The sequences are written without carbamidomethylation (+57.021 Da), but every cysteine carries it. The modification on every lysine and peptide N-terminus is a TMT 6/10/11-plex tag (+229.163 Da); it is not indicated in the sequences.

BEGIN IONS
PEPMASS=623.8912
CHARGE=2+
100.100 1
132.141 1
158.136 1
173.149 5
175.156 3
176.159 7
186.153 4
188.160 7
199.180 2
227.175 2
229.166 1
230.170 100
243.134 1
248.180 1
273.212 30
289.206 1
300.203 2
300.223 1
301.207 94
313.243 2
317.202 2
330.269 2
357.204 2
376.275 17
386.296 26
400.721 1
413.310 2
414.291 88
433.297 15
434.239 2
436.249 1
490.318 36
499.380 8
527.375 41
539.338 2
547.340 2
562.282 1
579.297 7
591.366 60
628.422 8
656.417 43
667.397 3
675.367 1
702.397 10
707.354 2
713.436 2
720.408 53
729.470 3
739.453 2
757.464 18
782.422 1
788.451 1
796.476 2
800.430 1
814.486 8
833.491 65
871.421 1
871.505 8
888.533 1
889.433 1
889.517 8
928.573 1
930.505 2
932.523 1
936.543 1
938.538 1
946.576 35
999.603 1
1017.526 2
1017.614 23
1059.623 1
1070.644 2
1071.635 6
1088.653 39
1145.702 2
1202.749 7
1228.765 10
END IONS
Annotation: y1 +K (376.275), y3 +SQ (591.366), y4 +E (720.408), y5 +I (833.491), y6 +I (946.576), b1 +A (301.207), b2 +I (414.291), b3 +I (527.375), b4 +E (656.417), b6 +SQ (871.505), y4-18 (702.397), y6-18 (928.573), a1 (273.212), a2 (386.296), a3 (499.380), a4 (628.422), II-28 internal (199.180), II internal (227.175), IE internal (243.134), intact tag (230.170)
Top candidate: AIIESQK, probability 0.95
Calculated monoisotopic mass: 1245.7698 Da | Precursor error: -1.6 ppm | Intensity explained: 72% | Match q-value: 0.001 | Neutral mass: 1245.768 Da

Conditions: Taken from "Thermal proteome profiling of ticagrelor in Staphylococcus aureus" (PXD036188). Sample species: Staphylococcus aureus. Experimental condition: tmt mix: ticagrelor doses and temperatures (2D thermal proteome profiling). Protein digestion was performed with trypsin. Instrument = Q Exactive.